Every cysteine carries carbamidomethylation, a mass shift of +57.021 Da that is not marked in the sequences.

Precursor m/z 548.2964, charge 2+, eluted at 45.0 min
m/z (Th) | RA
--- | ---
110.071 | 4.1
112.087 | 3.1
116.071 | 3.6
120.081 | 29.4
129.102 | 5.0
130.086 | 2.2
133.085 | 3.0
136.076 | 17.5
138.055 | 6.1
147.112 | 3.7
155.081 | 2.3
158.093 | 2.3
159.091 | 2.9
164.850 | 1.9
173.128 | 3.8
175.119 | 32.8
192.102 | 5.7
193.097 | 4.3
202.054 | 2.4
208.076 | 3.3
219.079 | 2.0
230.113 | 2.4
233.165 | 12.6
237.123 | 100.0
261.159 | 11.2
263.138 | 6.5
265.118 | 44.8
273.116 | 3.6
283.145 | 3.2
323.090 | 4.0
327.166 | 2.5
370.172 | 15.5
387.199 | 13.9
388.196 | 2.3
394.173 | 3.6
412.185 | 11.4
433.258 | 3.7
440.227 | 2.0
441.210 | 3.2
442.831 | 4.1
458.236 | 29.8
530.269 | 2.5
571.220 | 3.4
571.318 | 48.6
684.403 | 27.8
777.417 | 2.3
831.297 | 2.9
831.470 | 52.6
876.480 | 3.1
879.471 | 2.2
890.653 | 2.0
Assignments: {"y1": 175.119, "y3": 387.199, "y4": 458.236, "y5": 571.318, "y6": 684.403, "y7": 831.470, "b2": 265.118, "b3": 412.185, "y1-NH3": 158.093, "y2-NH3": 273.116, "y3-NH3": 370.172, "y4-H2O": 440.227, "y4-NH3": 441.210, "b3-H2O": 394.173, "a2": 237.123, "internal FL-CO": 233.165, "internal FL": 261.159, "Imm-R-NH3": 112.087, "Imm-F": 120.081, "Imm-Y": 136.076}
Candidates, best first:
#1 TYFLLAPDR (99%)
Formula: C52H78N12O14 | Explained intensity: 82% | Cleavages seen: 6 of 8

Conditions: The protease used was trypsin. Fragmentation by HCD; spectra measured on Q Exactive.